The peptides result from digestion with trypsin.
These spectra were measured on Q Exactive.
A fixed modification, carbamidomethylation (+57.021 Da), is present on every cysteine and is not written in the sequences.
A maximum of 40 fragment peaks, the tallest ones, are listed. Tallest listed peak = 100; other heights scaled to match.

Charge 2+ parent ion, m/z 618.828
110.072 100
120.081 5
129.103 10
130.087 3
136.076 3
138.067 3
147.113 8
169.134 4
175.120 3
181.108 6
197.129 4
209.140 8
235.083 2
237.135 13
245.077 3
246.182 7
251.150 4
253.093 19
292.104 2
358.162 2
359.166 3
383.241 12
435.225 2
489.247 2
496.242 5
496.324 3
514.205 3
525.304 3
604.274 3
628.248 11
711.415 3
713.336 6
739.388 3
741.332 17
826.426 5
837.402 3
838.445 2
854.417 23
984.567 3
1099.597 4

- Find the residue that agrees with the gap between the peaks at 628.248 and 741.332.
  Gap 113.084: leucine or isoleucine (L/I), residue mass 113.084.

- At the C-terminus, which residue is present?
  It is lysine (K).

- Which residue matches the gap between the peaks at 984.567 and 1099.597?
  Gap: 115.030 | Match: aspartate (D) | Residue mass: 115.027

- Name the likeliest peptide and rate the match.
  1) HDGGFNIIHVK (secure)

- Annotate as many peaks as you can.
  110.072 -> imm. H | 120.081 -> imm. F | 129.103 -> y1-H2O | 130.087 -> y1-NH3 | 147.113 -> y1 | 209.140 -> int HV-CO | 235.083 -> b2-H2O | 237.135 -> int HV | 246.182 -> y2 | 251.150 -> int IH | 253.093 -> b2 | 292.104 -> b3-H2O | 383.241 -> y3 | 496.242 -> b9(2+) | 496.324 -> y4 | 514.205 -> b5 | 628.248 -> b6 | 713.336 -> a7 | 741.332 -> b7 | 826.426 -> a8 | 854.417 -> b8 | 984.567 -> y9 | 1099.597 -> y10